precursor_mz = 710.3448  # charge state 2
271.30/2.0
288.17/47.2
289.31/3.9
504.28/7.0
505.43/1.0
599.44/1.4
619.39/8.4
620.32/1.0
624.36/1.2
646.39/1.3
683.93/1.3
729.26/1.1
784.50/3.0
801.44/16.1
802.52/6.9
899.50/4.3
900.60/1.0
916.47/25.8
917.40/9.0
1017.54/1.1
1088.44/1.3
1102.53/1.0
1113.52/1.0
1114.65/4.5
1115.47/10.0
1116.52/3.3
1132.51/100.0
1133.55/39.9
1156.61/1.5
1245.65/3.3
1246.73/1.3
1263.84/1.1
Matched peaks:
1132.51 → b10
288.17 → y2
1133.55 → b10 13C
916.47 → b8
801.44 → b7
1115.47 → b10-17
917.40 → b8 13C
619.39 → y5
504.28 → y4
802.52 → b7 13C
1114.65 → b10-18
899.50 → b8-17
1116.52 → b10-17 13C
784.50 → b7-17
271.30 → y2-17
1017.54 → b9
505.43 → y4 13C
900.60 → b8-17 13C
620.32 → y5 13C
Matches:
* RLNSQSDDTDIR (prob. 0.99)
Mods: none | Theoretical neutral mass: 1418.6750 Da | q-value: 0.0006 | Neutral mass: 1418.675 Da | Stretches of unproven order: R1-D7, I11-R12

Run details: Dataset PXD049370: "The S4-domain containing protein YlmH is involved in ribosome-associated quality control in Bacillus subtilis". This one is from Bacillus subtilis subsp. subtilis str. 168. Sample conditions: strain: 168; material: cells; medium: LB; extract: anti-FLAG affinity pull-down, in-gel tryptic digest. Peptides were generated by digestion with trypsin. Spectra from Q Exactive Plus. The fragment scans are low resolution (about ±0.5 m/z).